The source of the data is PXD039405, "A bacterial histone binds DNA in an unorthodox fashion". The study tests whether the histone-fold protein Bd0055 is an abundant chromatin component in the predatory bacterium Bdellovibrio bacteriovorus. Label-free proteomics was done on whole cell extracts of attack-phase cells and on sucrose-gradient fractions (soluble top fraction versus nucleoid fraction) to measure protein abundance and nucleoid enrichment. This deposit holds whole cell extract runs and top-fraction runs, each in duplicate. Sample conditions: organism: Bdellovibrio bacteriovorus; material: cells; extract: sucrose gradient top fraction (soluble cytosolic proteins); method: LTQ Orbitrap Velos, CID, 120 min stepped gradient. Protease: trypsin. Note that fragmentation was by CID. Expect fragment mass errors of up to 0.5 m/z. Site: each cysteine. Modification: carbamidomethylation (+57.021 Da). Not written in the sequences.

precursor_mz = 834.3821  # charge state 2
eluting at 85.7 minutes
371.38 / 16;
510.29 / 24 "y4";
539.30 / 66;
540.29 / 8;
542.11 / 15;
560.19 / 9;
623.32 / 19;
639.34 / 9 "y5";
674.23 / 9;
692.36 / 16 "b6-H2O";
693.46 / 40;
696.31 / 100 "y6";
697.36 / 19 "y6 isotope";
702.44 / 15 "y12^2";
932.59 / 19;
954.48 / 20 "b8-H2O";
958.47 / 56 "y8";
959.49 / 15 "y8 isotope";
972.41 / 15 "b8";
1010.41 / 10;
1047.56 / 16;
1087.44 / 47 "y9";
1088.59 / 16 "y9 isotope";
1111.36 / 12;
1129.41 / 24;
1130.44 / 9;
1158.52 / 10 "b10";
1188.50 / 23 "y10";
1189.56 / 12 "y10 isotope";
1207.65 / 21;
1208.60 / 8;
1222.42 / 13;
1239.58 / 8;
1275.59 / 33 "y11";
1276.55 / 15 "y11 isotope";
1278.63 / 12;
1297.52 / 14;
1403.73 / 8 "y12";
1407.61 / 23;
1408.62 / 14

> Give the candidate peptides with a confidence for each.
YTQSTEYVGEFESK
Probability correct: 0.90

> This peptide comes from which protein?
Uncharacterized protein (Bd1584, Q6MMP2, Bdellovibrio bacteriovorus), residues 66 to 79.

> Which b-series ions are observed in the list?
b8 and b10.